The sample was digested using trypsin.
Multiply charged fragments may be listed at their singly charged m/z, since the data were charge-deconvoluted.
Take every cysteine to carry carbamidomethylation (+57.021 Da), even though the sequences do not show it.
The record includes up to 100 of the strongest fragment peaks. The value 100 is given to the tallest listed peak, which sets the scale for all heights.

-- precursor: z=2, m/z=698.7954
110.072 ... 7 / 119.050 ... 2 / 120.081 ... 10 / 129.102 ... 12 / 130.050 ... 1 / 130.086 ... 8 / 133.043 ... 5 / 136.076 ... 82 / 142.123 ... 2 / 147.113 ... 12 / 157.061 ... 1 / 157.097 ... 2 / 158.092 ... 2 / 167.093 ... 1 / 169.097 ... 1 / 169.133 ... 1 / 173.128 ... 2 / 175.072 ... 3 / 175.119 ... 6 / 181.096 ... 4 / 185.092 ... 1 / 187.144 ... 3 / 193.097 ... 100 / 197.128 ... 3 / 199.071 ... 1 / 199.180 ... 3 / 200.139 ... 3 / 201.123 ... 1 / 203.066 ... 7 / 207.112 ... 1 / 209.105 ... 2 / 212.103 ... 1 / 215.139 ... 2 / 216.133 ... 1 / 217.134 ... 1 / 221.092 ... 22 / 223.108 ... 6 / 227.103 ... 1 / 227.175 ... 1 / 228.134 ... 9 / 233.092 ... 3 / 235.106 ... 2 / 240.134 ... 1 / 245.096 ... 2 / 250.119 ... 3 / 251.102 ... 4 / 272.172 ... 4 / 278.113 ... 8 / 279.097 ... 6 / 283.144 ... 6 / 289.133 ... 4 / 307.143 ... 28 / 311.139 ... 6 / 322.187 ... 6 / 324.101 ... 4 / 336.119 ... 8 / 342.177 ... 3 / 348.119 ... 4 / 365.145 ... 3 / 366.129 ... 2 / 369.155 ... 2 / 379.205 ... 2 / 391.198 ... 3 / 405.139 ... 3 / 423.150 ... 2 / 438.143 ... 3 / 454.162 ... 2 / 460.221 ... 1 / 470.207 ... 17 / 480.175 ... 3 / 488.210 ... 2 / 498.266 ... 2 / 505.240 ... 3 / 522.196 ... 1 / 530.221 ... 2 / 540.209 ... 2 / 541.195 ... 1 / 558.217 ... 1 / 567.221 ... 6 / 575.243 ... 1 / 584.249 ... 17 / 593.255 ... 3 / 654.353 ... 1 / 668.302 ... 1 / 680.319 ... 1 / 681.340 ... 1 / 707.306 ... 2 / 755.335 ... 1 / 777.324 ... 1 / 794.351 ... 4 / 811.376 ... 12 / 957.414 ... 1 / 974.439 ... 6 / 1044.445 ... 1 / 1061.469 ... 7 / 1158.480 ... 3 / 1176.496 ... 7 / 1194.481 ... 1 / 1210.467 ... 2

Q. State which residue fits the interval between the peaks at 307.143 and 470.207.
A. Gap 163.064: tyrosine (Y), residue mass 163.063.

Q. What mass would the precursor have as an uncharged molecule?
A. Multiplying (m/z − 1.00728) by 2 gives a neutral mass of 1395.576 Da.

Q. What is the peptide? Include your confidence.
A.
1. GYDSYNLNYCK (99%)

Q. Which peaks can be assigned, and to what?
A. 129.102 -> y1-H2O | 130.086 -> y1-NH3 | 133.043 -> immonium C(cam) | 136.076 -> immonium Y | 147.113 -> y1 | 175.072 -> int(DS-CO) | 193.097 -> a2 | 200.139 -> int(NL-CO) | 203.066 -> int(DS) | 221.092 -> b2 | 223.108 -> int(SY-CO) | 228.134 -> int(NL) | 233.092 -> int(SY-H2O) | 250.119 -> int(YN-CO) | 251.102 -> int(SY) | 278.113 -> int(YN) | 279.097 -> int(YD) | 289.133 -> y2-H2O | 307.143 -> y2 | 324.101 -> int(YC) | 336.119 -> b3 | 342.177 -> int(NLN) | 348.119 -> int(YDS-H2O) | 365.145 -> int(SYN) | 366.129 -> int(YDS) | 391.198 -> int(YNL) | 405.139 -> b4-H2O | 423.150 -> b4 | 438.143 -> int(NYC) | 470.207 -> y3 | 480.175 -> int(DSYN) | 505.240 -> int(YNLN) | 567.221 -> y4-NH3 | 584.249 -> y4 | 794.351 -> y6-NH3 | 811.376 -> y6 | 957.414 -> y7-NH3 | 974.439 -> y7 | 1044.445 -> y8-NH3 | 1061.469 -> y8 | 1158.480 -> y9-H2O | 1176.496 -> y9

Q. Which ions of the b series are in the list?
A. b2, b3 and b4.

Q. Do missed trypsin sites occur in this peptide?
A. Missed cleavages: none.

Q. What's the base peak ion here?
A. m/z: 193.097 | Ion: a2 | Description: the first 2 residues (GY), charge 1+, minus CO